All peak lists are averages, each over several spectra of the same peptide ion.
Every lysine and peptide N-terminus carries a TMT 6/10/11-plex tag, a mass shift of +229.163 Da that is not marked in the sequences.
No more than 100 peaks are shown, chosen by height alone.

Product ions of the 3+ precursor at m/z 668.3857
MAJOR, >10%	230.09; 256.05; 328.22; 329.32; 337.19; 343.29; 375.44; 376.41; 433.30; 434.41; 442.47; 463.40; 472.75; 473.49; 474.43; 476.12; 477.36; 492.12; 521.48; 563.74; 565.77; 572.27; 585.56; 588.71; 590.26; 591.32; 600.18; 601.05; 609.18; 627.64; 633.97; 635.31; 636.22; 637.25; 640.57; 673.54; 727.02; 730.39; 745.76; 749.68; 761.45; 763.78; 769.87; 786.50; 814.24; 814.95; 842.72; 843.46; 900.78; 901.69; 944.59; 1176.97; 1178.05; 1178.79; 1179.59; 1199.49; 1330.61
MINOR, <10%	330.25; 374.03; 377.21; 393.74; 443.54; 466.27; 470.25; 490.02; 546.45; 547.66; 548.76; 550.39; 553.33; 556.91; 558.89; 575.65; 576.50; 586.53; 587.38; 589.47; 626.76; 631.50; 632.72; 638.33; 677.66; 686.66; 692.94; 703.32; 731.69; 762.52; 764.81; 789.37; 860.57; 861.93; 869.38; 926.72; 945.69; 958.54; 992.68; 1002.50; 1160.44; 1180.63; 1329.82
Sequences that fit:
1. VDQSALTGESLPVTK | 0.99
Share of listed intensity explained: 33% | Residues whose order the peaks leave open: V1-Q3, S4-A5, P12-V13
Peaks accounted for: {"565.77": "b9++", "814.24": "b14++", "673.54": "y4+", "843.46": "b6+", "376.41": "y1+", "609.18": "b10++", "477.36": "y2+", "1330.61": "b11+", "944.59": "b7+", "472.75": "b7++", "730.39": "b5+", "786.50": "y5+", "572.27": "b3+", "556.91": "b9-H2O++", "945.69": "b7+ iso1", "1002.50": "y7+"}

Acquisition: Organism: Zea mays. How were the ions fragmented? By CID. Fragment tolerance: 0.5 m/z.